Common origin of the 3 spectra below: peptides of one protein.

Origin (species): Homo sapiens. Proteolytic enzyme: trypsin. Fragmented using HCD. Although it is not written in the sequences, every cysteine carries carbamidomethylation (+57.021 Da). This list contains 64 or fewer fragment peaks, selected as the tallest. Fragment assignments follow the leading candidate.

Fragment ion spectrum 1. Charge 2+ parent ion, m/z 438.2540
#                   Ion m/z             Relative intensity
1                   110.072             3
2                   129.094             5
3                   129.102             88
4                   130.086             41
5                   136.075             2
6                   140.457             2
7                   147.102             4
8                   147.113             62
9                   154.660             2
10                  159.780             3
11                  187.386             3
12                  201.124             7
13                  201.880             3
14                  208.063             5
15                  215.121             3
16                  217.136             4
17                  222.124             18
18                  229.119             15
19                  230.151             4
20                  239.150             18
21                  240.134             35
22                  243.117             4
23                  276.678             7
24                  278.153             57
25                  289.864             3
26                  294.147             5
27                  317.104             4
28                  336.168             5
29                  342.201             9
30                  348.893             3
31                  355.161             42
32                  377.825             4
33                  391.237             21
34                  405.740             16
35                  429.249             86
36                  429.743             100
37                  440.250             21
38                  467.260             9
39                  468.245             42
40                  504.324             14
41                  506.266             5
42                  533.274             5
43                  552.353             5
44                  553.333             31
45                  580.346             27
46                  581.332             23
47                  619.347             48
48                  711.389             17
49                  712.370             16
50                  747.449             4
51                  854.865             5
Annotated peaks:
147.11 → y1
278.15 → y2
391.24 → y3
504.32 → y4
619.35 → y5
747.45 → y6
129.10 → y1-18
130.09 → y1-17
239.15 → b2-18
240.13 → b2-17
355.16 → b3-17
467.26 → b4-18
468.25 → b4-17
580.35 → b5-18
581.33 → b5-17
711.39 → b6-18
712.37 → b6-17
429.25 → parent-18(2+)
429.74 → parent-17(2+)
201.12 → internal DL-28
229.12 → internal DL
342.20 → internal DLI
First choice: QKDLIMK - secure

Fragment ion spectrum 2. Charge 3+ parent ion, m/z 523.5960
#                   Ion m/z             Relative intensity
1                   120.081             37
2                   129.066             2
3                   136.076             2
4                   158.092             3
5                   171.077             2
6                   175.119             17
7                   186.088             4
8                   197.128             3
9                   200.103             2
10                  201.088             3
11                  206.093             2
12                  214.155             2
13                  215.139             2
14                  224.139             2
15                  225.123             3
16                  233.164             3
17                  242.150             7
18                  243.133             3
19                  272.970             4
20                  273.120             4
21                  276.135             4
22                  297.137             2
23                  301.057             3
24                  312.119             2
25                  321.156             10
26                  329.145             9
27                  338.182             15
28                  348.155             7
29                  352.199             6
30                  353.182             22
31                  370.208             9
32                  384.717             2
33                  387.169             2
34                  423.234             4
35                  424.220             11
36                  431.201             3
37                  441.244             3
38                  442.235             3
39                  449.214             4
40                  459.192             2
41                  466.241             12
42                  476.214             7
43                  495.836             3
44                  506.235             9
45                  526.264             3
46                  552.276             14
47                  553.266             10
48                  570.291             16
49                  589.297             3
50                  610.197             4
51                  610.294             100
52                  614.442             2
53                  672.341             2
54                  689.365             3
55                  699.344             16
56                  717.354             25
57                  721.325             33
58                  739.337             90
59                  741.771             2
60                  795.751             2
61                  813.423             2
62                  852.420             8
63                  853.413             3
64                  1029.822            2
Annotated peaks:
175.12 → y1
338.18 → y2
466.24 → y3
610.29 → y5
739.34 → y6
852.42 → y7
242.15 → b2
370.21 → b3
441.24 → b4
570.29 → b5
717.35 → b6
158.09 → y1-17
321.16 → y2-17
449.21 → y3-17
506.24 → y4-17
297.14 → y5-17(2+)
721.33 → y6-18
224.14 → b2-18
225.12 → b2-17
352.20 → b3-18
353.18 → b3-17
423.23 → b4-18
424.22 → b4-17
552.28 → b5-18
553.27 → b5-17
699.34 → b6-18
214.16 → a2
689.37 → a6
186.09 → internal GQ
200.10 → internal QA
201.09 → internal AE
215.14 → internal IE-28
243.13 → internal IE
273.12 → internal SGQ
329.15 → internal QAE
348.16 → internal AEF
476.21 → internal QAEF
120.08 → Imm-F
136.08 → Imm-Y
First choice: QLQAEFIESGQYR - secure

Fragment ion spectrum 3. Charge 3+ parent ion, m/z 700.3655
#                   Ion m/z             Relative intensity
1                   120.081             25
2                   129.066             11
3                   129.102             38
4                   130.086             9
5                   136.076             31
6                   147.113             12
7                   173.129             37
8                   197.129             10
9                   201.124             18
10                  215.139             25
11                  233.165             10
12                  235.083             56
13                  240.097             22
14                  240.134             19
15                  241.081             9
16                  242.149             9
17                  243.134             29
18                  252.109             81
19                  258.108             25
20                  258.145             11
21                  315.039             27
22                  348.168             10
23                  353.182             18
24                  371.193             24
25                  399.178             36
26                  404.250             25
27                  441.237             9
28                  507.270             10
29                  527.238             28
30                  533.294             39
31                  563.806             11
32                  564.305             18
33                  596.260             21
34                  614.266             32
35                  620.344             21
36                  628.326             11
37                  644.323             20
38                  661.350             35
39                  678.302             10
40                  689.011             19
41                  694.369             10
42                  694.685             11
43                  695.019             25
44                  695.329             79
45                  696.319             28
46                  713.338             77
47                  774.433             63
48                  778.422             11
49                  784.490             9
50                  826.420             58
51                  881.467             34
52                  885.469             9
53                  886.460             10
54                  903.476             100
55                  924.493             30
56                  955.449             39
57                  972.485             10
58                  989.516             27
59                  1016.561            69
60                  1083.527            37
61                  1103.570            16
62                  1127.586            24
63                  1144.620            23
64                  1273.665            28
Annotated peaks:
147.11 → y1
404.25 → y3
533.29 → y4
661.35 → y5
774.43 → y6
903.48 → y7
1016.56 → y8
1144.62 → y9
1273.67 → y10
924.49 → y15(2+)
252.11 → b2
399.18 → b3
527.24 → b4
614.27 → b5
713.34 → b6
826.42 → b7
955.45 → b8
1083.53 → b9
129.10 → y1-18
130.09 → y1-17
258.15 → y4-18(2+)
644.32 → y5-17
885.47 → y7-18
886.46 → y7-17
1127.59 → y9-17
563.81 → y9-18(2+)
564.31 → y9-17(2+)
628.33 → y10-18(2+)
778.42 → y13-17(2+)
235.08 → b2-17
596.26 → b5-18
695.33 → b6-18
696.32 → b6-17
348.17 → b6-18(2+)
694.37 → parent-18(3+)
694.69 → parent-17(3+)
215.14 → internal LE-28
240.10 → internal EQ-18
242.15 → internal QL
243.13 → internal LE
258.11 → internal EQ
353.18 → internal LEQ-18
371.19 → internal LEQ
120.08 → Imm-F
695.02 → parent-17(3+)+i
First choice: NHFQSVLEQLELQEKQ[+0.9840]K - secure

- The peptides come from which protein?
  Transcription initiation factor TFIID subunit 7-like (TAF7L, Q5H9L4).

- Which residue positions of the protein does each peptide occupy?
  QLQAEFIESGQYR (370-382), QKDLIMK (415-421), NHFQSVLEQLELQEKQK (429-445).

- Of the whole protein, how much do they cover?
  In residues: 37 of 462, or 8%.